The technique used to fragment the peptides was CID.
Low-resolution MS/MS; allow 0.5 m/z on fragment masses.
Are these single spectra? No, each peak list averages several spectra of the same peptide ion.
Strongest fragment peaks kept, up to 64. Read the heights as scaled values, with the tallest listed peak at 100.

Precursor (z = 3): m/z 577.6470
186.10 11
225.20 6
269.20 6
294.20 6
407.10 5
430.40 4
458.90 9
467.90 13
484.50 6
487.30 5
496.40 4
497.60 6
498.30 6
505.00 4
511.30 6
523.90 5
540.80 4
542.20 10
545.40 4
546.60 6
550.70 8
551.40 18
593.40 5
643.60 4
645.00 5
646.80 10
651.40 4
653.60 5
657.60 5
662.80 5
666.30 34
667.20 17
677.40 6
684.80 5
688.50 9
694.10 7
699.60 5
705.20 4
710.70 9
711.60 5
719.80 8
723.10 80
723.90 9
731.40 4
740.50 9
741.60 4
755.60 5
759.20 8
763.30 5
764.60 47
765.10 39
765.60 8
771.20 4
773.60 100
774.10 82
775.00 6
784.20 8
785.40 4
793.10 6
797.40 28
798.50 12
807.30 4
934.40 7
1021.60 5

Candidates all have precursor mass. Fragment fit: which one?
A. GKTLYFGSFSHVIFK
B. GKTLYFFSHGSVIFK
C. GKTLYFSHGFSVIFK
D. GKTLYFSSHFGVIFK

It is C, GKTLYFSHGFSVIFK.

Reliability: near certain
Peaks accounted for: 186.10 -> b2; 269.20 -> b3-H2O; 294.20 -> y2; 407.10 -> y3; 458.90 -> b8-H2O^2 or y8-H2O^2; 467.90 -> y8^2 or b8^2; 496.40 -> b9^2; 511.30 -> y9^2; 593.40 -> y5; 662.80 -> b12^2; 666.30 -> y11^2; 723.10 -> y12^2; 740.50 -> y6; 741.60 -> y6 isotope; 764.60 -> y13-H2O^2; 773.60 -> y13^2; 793.10 -> b14^2; 797.40 -> y7 or b7; 1021.60 -> y9